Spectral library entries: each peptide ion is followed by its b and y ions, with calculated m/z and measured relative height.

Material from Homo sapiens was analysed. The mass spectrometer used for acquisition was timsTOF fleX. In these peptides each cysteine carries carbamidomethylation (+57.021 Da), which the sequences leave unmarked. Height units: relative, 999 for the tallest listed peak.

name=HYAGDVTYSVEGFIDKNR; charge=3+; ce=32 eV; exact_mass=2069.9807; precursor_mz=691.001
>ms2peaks
372.167=500 "b_3"
417.257=387 "y_3"
425.233=926 "y_7++"
489.754=322 "y_8++"
497.717=532 "b_9++"
532.284=709 "y_4"
539.288=749 "y_9++"
582.804=81 "y_10++"
643.283=459 "b_6"
645.368=564 "y_5"
714.859=516 "y_12++"
744.331=403 "b_7"
792.436=637 "y_6"
849.458=999 "y_7"
850.418=612 "y_15++"
885.936=596 "y_16++"
907.394=419 "b_8"
967.468=660 "y_17++"
978.500=419 "y_8"
994.427=242 "b_9"
1164.601=97 "y_10"

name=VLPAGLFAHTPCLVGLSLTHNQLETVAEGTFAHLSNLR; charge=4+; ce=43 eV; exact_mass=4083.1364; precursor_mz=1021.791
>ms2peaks
288.203=760 "y_2"
310.213=295 "b_3"
370.214=358 "y_6++"
402.246=165 "y_3"
438.271=511 "b_5"
479.267=358 "y_8++"
489.278=397 "y_4"
529.791=392 "y_9++"
551.355=676 "b_6"
558.301=585 "y_10++"
602.362=721 "y_5"
622.823=255 "y_11++"
632.829=999 "b_12++"
658.341=653 "y_12++"
689.371=431 "b_13++"
698.424=216 "b_7"
738.905=494 "b_14++"
739.421=380 "y_6"
758.399=358 "y_14++"
767.416=278 "b_15++"
769.461=551 "b_8"
810.458=556 "y_7"
823.958=500 "b_16++"
867.474=437 "b_17++"
879.463=437 "y_16++"
906.520=261 "b_9"
943.492=375 "y_17++"
957.526=562 "y_8"
974.540=477 "b_19++"
1000.513=335 "y_18++"
1007.567=386 "b_10"
1058.574=318 "y_9"
1069.043=630 "y_19++"
1100.091=193 "b_21++"
1115.596=431 "y_10"
1119.567=431 "y_20++"
1164.120=511 "b_22++"
1176.109=340 "y_21++"
1219.625=664 "y_22++"
1220.662=324 "b_23++"
1244.638=278 "y_11"
1285.183=307 "b_24++"
1304.677=460 "y_24++"
1315.675=295 "y_12"
1335.707=431 "b_25++"
1354.212=216 "y_25++"
1414.744=57 "y_13"
1420.760=187 "b_27++"

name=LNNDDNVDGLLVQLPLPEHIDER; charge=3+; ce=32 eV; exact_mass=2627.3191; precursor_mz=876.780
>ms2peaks
304.162=606 "y_2"
457.204=563 "b_4"
553.285=999 "y_9++"
609.828=542 "y_10++"
723.391=574 "y_12++"
785.342=659 "b_7"
957.391=744 "b_9"
972.033=882 "y_17++"
1008.511=276 "y_8"
1029.055=946 "y_18++"
1105.564=649 "y_9"
1163.090=308 "b_21++"

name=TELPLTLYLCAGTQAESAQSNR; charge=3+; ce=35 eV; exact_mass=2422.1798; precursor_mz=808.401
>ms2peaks
344.182=719 "b_3"
441.234=376 "b_4"
504.252=519 "y_4"
662.322=488 "y_6"
690.302=527 "y_13++"
746.844=687 "y_14++"
768.450=408 "b_7"
791.364=583 "y_7"
862.401=352 "y_8"
884.918=551 "y_16++"
931.513=384 "b_8"
991.984=999 "y_18++"
1040.510=512 "y_19++"
1148.529=176 "y_11"
1379.597=224 "y_13"
1561.793=424 "b_14"

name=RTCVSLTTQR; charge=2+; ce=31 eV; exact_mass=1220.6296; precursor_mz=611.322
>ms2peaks
517.255=267 "b_4"
618.357=999 "y_5"
705.389=129 "y_6"
717.371=841 "b_6"
919.467=851 "b_8"
964.488=218 "y_8"
1047.525=663 "b_9"
1065.536=623 "y_9"

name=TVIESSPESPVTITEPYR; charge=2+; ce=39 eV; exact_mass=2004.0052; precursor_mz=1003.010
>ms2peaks
443.250=941 "b_4"
564.278=999 "y_4"
617.314=766 "b_6"
665.325=708 "y_5"
843.409=562 "b_8"
879.457=562 "y_7"
930.441=475 "b_9"
1075.578=223 "y_9"
1162.610=757 "y_10"
1388.706=437 "y_12"

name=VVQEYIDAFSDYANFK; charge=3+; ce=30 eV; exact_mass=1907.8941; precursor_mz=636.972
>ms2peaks
327.203=209 "b_3"
408.224=176 "y_3"
422.695=222 "y_7++"
456.245=173 "b_4"
479.261=186 "y_4"
496.230=250 "y_8++"
619.309=138 "b_5"
642.325=525 "y_5"
645.804=250 "y_11++"
727.335=189 "y_12++"
732.393=56 "b_6"
757.352=301 "y_6"
791.857=217 "y_13++"
844.384=999 "y_7"
847.420=247 "b_7"
855.886=135 "y_14++"
918.457=206 "b_8"
991.452=140 "y_8"
1062.489=122 "y_9"
1065.525=140 "b_9"
1177.516=204 "y_10"
1290.600=115 "y_11"
1453.663=92 "y_12"

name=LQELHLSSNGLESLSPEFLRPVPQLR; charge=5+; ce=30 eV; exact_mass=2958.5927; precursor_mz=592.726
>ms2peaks
242.150=166 "b_2"
367.713=265 "b_6++"
371.193=189 "b_3"
411.229=363 "b_7++"
416.262=119 "y_3"
489.814=174 "y_8++"
513.314=151 "y_4"
563.348=308 "y_9++"
621.336=212 "b_5"
627.870=608 "y_10++"
676.396=815 "y_11++"
709.436=144 "y_6"
719.912=999 "y_12++"
734.420=76 "b_6"
776.454=245 "y_13++"
819.970=295 "y_14++"
821.452=202 "b_7"
884.491=159 "y_15++"
908.484=151 "b_8"

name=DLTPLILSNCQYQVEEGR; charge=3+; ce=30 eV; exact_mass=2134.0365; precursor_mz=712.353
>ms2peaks
229.118=518 "b_2"
330.166=445 "b_3"
359.180=525 "y_6++"
361.183=73 "y_3"
440.712=751 "y_7++"
490.226=460 "y_4"
504.741=591 "y_8++"
540.303=284 "b_5"
584.756=598 "y_9++"
589.294=839 "y_5"
653.387=890 "b_6"
685.294=539 "y_11++"
717.353=554 "y_6"
741.836=663 "y_12++"
766.471=262 "b_7"
798.378=715 "y_13++"
854.920=678 "y_14++"
880.416=999 "y_7"
903.446=598 "y_15++"
953.970=649 "y_16++"
967.546=204 "b_9"
1008.474=408 "y_8"
1168.505=168 "y_9"
1282.548=430 "y_10"
1369.580=160 "y_11"

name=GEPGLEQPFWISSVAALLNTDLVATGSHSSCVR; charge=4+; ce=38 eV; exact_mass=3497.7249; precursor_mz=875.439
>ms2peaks
454.230=370 "b_5"
531.243=420 "y_10++"
580.777=388 "y_11++"
583.272=214 "b_6"
608.282=123 "y_5"
637.320=666 "y_12++"
694.833=465 "y_13++"
711.331=397 "b_7"
745.341=598 "y_6"
745.357=283 "y_14++"
802.378=516 "y_15++"
808.384=210 "b_8"
832.373=287 "y_7"
858.920=999 "y_16++"
889.394=110 "y_8"
915.462=479 "y_17++"
950.981=370 "y_18++"
955.452=274 "b_9"
986.499=374 "y_19++"
990.442=351 "y_9"
1036.034=365 "y_20++"
1061.479=283 "y_10"
1123.066=310 "y_22++"
1141.531=401 "b_10"
1160.548=278 "y_11"
1179.608=255 "y_23++"
1254.615=360 "b_11"
1388.659=128 "y_13"
1489.748=278 "b_29++"